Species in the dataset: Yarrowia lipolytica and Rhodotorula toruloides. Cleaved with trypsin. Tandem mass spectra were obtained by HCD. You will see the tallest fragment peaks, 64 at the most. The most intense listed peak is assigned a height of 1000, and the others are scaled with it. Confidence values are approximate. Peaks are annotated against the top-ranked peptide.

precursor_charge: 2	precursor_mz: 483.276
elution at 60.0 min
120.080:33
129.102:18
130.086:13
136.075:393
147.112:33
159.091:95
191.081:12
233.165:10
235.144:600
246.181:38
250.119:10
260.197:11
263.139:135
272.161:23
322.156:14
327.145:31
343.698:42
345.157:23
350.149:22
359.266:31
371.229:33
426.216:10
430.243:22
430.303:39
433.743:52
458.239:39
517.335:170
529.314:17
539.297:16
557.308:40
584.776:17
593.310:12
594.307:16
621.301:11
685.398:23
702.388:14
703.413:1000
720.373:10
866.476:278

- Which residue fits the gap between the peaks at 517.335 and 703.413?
  The gap comes to 186.078. The residue that fits is tryptophan (W), residue mass 186.079.

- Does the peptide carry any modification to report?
  None to report.

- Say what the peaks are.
  147.112: y1; 246.181: y2; 359.266: y3; 430.303: y4; 517.335: y5; 703.413: y6; 866.476: y7; 433.743: y7^2; 263.139: b2; 720.373: b6; 129.102: y1-H2O; 130.086: y1-NH3; 685.398: y6-H2O; 343.698: y6-NH3^2; 235.144: a2; 272.161: int. SAL; 322.156: int. YW-CO; 327.145: int. WSA-H2O; 345.157: int. WSA; 350.149: int. YW; 371.229: int. SALV; 458.239: int. WSAL; 136.075: Imm-Y; 159.091: Imm-W

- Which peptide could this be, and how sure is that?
  VYWSALVK
Posterior probability: 0.99

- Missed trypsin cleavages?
  None present.

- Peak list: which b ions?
  b2 and b6.

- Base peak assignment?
  For m/z 703.413, the assignment is y6: the last 6 residues (WSALVK), charge 1+.

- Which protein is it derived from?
  Sulfide:quinone oxidoreductase, mitochondrial (Rt10032_c17g5828, A0A511KN89, Rhodotorula toruloides), residues 423 to 430; number of other genes with the same peptide: 3.